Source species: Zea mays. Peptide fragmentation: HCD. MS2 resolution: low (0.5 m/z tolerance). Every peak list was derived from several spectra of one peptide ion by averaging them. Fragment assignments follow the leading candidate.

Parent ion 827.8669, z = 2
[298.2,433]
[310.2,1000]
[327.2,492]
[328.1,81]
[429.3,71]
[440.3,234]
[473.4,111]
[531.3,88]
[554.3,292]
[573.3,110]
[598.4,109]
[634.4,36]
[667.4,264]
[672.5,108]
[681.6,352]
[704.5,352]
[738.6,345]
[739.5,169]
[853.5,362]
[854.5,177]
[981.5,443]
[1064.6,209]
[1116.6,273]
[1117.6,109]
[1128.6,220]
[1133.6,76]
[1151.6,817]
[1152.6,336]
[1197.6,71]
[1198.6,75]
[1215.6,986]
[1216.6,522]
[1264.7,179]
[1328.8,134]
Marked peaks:
310.2 → y2+
327.2 → b3+
440.3 → b4+
554.3 → y4+
667.4 → y5+
704.5 → y12-H2O++
738.6 → y6+
739.5 → y6+ isotope
853.5 → y7+
854.5 → y7+ isotope
981.5 → y8+
1128.6 → y9+
1197.6 → y10-H2O+
1198.6 → y10-NH3+
1215.6 → y10+
1216.6 → y10+ isotope
1328.8 → y11+
Proposed sequence: DNPLSM[Oxidation]QDALEDYK
P(correct): 99%
Alternatives: none
Calculated mass: 1653.7192 Da
Explained intensity: 64%
Cleavages seen: 9 of 13